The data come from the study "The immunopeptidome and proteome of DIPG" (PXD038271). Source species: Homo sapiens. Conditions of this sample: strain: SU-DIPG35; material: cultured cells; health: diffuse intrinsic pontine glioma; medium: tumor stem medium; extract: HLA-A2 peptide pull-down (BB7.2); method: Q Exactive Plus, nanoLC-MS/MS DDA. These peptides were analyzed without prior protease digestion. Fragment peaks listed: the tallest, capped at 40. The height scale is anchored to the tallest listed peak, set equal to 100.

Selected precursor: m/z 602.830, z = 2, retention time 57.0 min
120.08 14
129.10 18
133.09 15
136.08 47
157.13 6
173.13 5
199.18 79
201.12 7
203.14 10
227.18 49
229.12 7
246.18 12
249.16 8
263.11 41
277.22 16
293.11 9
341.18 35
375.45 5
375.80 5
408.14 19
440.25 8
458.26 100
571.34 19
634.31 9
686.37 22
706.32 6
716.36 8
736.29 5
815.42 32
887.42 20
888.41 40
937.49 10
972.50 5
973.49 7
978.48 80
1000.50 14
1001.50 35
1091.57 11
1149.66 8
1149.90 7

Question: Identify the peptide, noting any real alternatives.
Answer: {"LLYEDIPDKV": "99%"}

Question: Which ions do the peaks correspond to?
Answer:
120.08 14 none
129.10 18 none
133.09 15 none
136.08 47 immonium Y
157.13 6 none
173.13 5 none
199.18 79 a2
201.12 7 internal DI-CO
203.14 10 none
227.18 49 b2
229.12 7 internal DI
246.18 12 y2
249.16 8 none
263.11 41 none
277.22 16 none
293.11 9 internal YE
341.18 35 internal PDK
375.45 5 none
375.80 5 none
408.14 19 internal YED
440.25 8 y4-H2O
458.26 100 y4
571.34 19 y5
634.31 9 b5
686.37 22 y6
706.32 6 none
716.36 8 none
736.29 5 none
815.42 32 y7
887.42 20 none
888.41 40 none
937.49 10 none
972.50 5 none
973.49 7 none
978.48 80 y8
1000.50 14 none
1001.50 35 none
1091.57 11 y9
1149.66 8 none
1149.90 7 none

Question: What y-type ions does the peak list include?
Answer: y2, y4, y5, y6, y7, y8 and y9.

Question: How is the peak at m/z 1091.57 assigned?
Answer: Peak at m/z 1091.57, assigned y9: the last 9 residues (LYEDIPDKV), charge 1+.